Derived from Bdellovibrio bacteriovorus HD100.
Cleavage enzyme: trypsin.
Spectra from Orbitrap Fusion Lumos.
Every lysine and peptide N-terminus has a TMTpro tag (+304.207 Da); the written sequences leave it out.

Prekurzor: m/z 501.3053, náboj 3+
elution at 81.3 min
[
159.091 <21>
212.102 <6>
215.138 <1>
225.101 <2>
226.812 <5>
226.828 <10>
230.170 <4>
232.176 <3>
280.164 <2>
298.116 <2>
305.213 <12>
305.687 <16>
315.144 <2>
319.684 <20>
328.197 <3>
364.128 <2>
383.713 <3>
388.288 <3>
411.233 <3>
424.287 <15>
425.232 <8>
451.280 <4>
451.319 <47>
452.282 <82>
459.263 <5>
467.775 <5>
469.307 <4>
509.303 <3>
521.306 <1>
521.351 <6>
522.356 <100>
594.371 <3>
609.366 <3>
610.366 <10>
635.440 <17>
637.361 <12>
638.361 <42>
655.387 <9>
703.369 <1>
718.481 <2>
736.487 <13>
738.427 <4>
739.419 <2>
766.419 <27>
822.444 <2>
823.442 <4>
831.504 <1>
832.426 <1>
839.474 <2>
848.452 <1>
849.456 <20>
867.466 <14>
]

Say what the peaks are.
451.319 is y1 +K, 522.356 is y2 +A, 635.440 is y3 +L, 736.487 is y4 +T, 452.282 is b1 +F, 638.361 is b2 +W, 766.419 is b3 +Q, 867.466 is b4 +T, 718.481 is y4-H2O, 849.456 is b4-H2O, 424.287 is a1, 610.366 is a2, 738.427 is a3, 839.474 is a4, 215.138 is internal TL, 315.144 is internal WQ, 159.091 is imm. W, 305.213 is whole tag

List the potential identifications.
FWQTLAK (prob. 99%)

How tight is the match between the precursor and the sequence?
Calculated m/z: 501.3056; error: -0.6 ppm.